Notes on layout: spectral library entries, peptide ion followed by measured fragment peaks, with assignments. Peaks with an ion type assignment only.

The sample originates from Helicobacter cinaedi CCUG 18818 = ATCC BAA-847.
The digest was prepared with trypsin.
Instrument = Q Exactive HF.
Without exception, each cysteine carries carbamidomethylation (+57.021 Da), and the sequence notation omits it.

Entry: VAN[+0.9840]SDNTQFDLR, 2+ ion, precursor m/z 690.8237
120.081 6% immonium F
143.118 73% a2
158.092 6% y1-NH3
171.113 41% b2
175.072 5% int N[+0.9840]S-CO
175.119 37% y1
187.071 6% int AN[+0.9840]
203.066 11% int N[+0.9840]S
230.077 5% int DN
258.145 9% a3
286.139 13% b3
288.203 100% y2
356.146 7% b4-NH3
403.231 14% y3
550.300 24% y4
678.355 26% y5
779.407 35% y6
876.417 12% y7-NH3
893.446 35% y7
991.445 5% y8-NH3
1008.485 21% y8
1078.484 7% y9-NH3
1095.508 32% y9
1192.536 5% y10-H2O
1193.503 10% y10-NH3
1210.533 48% y10
1264.541 5% y11-NH3
1281.566 18% y11
How sure: 0.99

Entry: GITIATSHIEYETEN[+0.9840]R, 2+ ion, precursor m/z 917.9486
143.118 42% a2
171.113 29% b2
175.119 34% y1
187.144 26% int IT-CO
215.139 17% int IT
225.098 9% int SH
254.150 57% b3-H2O
272.134 12% y2-H2O
272.161 100% b3
286.177 11% int TIA
290.145 30% y2
367.236 26% b4-H2O
520.238 26% y4
596.274 14% y9++
649.278 10% y5
725.827 25% y12++
763.405 16% b8-H2O
781.416 16% b8
812.342 37% y6
823.881 10% y14-H2O++
832.893 17% y14++
894.498 15% b9
941.384 76% y7
1023.553 13% b10
1054.470 68% y8
1278.559 62% y10
1379.609 86% y11
1450.644 79% y12
1563.729 16% y13
How sure: 0.98

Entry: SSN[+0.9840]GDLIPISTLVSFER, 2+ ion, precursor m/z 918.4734
175.119 4% y1
201.123 2% int IS
215.139 1% int TL
229.118 1% int DL
288.082 9% int N[+0.9840]GD
375.113 3% int SN[+0.9840]GD
401.167 6% int N[+0.9840]GDL
444.135 6% b5-H2O
462.146 3% b5
512.308 1% int PISTL
538.261 3% y4
547.236 4% a6
557.220 7% b6-H2O
575.231 5% b6
611.376 1% int PISTLV
637.331 2% y5
660.319 3% a7
670.305 3% b7-H2O
688.311 3% b7
750.414 1% y6
851.457 2% y7
938.497 6% y8
1051.575 2% y9
1130.620 3% y10-H2O
1131.612 3% y10-NH3
1148.631 100% y10
1261.713 8% y11
1374.805 2% y12
How sure: 0.95

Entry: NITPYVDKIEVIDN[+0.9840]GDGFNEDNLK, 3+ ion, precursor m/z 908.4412
120.081 10% immonium F
129.102 20% y1-H2O
136.076 20% immonium Y
147.112 12% y1
200.139 100% a2
201.123 15% int EV-CO
211.108 18% b2-NH3
215.139 10% int IT
228.134 69% b2
229.116 16% int EV
233.128 14% int PY-CO
243.135 12% int IE
261.123 19% int PY
312.155 11% b3-NH3
329.182 37% b3
342.204 27% int IEV
374.239 12% y3
475.218 18% int PYVD
489.267 11% y4
603.314 16% int PYVDK
716.399 15% int PYVDKI
732.350 18% y6
936.445 34% y8
1051.463 10% y9
1108.488 40% y10
1223.516 30% y11
1254.666 15% b11-H2O
1338.542 31% y12
1451.630 13% y13
1679.725 10% y15
How sure: 0.98

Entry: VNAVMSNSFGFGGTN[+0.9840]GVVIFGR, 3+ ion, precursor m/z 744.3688
120.081 100% immonium F
173.056 14% int N[+0.9840]G
175.119 8% y1
186.124 48% a2
214.118 44% b2
232.142 10% y2
285.155 55% b3
379.208 25% y3
384.224 7% b4
492.293 29% y4
591.361 47% y5
747.451 44% y7
862.478 41% y8
963.521 11% y9
1002.533 10% y10-H2O
1020.545 13% y10
1059.560 15% y11-H2O
1077.569 32% y11
1263.649 10% y13-H2O
1281.655 11% y13
How sure: 0.99